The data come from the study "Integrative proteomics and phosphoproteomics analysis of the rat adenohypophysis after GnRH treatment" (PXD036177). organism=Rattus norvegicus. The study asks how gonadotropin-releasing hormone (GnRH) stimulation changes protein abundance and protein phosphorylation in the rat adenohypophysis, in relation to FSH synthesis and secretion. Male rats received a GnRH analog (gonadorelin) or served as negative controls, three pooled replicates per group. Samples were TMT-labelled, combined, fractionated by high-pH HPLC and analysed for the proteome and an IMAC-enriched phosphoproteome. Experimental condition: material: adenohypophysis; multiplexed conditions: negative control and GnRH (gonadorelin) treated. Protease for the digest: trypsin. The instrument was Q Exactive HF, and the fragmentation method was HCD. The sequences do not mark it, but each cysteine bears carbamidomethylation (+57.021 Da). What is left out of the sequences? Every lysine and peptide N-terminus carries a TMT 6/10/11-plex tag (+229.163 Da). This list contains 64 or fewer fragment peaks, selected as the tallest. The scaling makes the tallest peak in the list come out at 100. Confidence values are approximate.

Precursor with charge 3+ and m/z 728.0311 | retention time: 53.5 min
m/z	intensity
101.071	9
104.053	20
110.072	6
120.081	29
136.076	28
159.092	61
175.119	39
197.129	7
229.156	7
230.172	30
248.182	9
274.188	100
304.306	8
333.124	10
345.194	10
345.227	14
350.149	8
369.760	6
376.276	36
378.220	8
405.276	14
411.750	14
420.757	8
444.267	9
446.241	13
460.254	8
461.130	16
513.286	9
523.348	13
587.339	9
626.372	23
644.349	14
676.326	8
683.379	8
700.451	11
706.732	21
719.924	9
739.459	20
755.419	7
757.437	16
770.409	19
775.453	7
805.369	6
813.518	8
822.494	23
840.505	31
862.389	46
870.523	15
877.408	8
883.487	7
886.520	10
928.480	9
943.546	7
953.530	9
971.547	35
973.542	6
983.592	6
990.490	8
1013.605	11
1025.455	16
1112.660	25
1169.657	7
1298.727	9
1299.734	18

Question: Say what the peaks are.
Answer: y2 = 274.188, immonium W = 159.092, y8 = 862.389, y1 = 175.119, b7 = 971.547, b6 = 840.505, whole tag = 230.172, immonium F = 120.081, b4 = 626.372, b6-H2O = 822.494, b5 = 739.459, immonium M = 104.053, b3 = 513.286, b7-H2O = 953.530, W[+15.9949]F internal = 350.149, y6 = 676.326, y4 = 460.254, a7 = 943.546, y7 = 805.369

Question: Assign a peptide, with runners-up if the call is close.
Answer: GPELLTMW[+15.9949]FGESEAN[+0.9840]VR [near certain, 98%]